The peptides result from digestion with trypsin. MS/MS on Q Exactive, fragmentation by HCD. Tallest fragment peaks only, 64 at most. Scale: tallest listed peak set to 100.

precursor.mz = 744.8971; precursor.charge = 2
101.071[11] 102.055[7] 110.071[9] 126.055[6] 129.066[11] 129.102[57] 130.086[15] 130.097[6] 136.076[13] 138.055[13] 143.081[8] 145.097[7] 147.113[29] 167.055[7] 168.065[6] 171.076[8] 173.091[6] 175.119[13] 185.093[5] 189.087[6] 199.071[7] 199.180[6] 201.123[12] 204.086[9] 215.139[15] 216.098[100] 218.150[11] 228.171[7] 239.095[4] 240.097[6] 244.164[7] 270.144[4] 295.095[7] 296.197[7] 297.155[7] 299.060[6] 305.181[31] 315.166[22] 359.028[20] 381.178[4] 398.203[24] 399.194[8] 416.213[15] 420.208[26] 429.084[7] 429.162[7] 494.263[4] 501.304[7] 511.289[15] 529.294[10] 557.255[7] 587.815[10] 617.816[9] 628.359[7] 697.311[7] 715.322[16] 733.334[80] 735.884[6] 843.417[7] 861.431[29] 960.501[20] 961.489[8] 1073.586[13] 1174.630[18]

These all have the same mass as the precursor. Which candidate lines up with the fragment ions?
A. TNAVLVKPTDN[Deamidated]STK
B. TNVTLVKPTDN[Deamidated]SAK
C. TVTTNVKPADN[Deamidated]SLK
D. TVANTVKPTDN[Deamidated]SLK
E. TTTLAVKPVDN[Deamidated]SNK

B = TNVTLVKPTDN[Deamidated]SAK. Matched b and y ions by option: 2 for A, 15 for B, 2 for C, 2 for D and 1 for E.

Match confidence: 99%
Assignments:
| m/z | ion |
|---|---|
| 216.098 | b2 |
| 733.334 | y7 |
| 129.102 | y1-H2O |
| 305.181 | y3 |
| 861.431 | y8 |
| 147.113 | y1 |
| 420.208 | y4 |
| 398.203 | b4-H2O |
| 315.166 | b3 |
| 960.501 | y9 |
| 1174.630 | y11 |
| 715.322 | y7-H2O |
| 416.213 | b4 |
| 130.086 | y1-NH3 |
| 215.139 | internal TL |
| 511.289 | b5-H2O |
| 1073.586 | y10 |
| 201.123 | y2-NH3 |
| 218.150 | y2 |
| 529.294 | b5 |
| 587.815 | y11^2+ |
| 228.171 | internal VK |
| 429.162 | internal PTDN[Deamidated] |
| 199.071 | b2-NH3 |
| 628.359 | b6 |
| 501.304 | a5 |
| 843.417 | y8-H2O |
| 297.155 | b3-H2O |